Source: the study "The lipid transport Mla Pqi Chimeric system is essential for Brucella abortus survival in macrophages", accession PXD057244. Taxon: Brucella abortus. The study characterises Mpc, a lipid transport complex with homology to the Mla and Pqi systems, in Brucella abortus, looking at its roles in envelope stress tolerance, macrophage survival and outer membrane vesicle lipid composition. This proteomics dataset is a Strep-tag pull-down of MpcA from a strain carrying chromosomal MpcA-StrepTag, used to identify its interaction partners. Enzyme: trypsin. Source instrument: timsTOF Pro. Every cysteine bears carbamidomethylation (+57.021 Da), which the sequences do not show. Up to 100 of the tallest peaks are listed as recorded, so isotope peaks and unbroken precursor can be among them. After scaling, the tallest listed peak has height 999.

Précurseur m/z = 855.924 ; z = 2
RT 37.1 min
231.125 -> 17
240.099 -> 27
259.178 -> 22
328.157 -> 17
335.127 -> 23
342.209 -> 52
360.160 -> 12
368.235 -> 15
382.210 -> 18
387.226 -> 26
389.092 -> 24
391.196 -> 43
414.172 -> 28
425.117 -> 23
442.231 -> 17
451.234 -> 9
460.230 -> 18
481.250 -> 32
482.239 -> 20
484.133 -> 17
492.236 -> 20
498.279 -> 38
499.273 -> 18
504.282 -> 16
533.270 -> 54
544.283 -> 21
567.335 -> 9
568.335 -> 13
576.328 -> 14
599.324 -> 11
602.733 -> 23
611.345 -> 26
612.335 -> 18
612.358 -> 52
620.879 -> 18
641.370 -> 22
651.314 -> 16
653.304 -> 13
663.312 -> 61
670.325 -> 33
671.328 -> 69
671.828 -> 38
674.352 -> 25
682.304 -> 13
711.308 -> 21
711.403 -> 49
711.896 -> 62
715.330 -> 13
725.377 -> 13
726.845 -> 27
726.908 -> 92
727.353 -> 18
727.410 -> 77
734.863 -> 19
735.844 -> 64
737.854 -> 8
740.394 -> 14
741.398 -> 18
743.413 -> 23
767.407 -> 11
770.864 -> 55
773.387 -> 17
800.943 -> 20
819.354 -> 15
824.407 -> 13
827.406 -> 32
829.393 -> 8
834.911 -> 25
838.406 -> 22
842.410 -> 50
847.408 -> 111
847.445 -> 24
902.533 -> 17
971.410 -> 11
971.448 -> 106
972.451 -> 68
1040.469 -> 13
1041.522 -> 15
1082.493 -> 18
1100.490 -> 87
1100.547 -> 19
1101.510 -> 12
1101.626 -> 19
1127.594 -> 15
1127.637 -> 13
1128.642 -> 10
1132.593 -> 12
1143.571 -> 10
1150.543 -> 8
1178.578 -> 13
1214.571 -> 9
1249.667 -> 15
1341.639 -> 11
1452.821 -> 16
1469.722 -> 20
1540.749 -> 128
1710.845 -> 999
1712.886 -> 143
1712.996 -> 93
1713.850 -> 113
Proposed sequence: GLAQQLEEATHAATDR 99%
Modifications: none | Chemical formula: C70H115N23O27 | Intensity explained: 51% | Bonds covered: 10 of 15 | Precursor neutral mass: 1709.833 Da
Identified fragments:
| m/z | ion |
|---|---|
| 1710.845 | p |
| 1540.749 | y14 |
| 847.408 | p-NH3++ |
| 971.448 | y9 |
| 1100.490 | y10 |
| 671.328 | y12++ |
| 972.451 | y9 iso1 |
| 770.864 | y14++ |
| 533.270 | y5 |
| 842.410 | y8 |
| 391.196 | y3 |
| 671.828 | y12++ iso1 |
| 670.325 | y6 |
| 827.406 | y15++ |
| 726.845 | y13-NH3++ |
| 611.345 | b6 |
| 1469.722 | y13 |
| 727.353 | y13-NH3++ iso1 |
| 1082.493 | y10-H2O |
| 1041.522 | b10 |
| 740.394 | b7 |
| 653.304 | y6-NH3 |
| 1178.578 | b11 |
| 824.407 | y8-H2O |
| 1341.639 | y12 |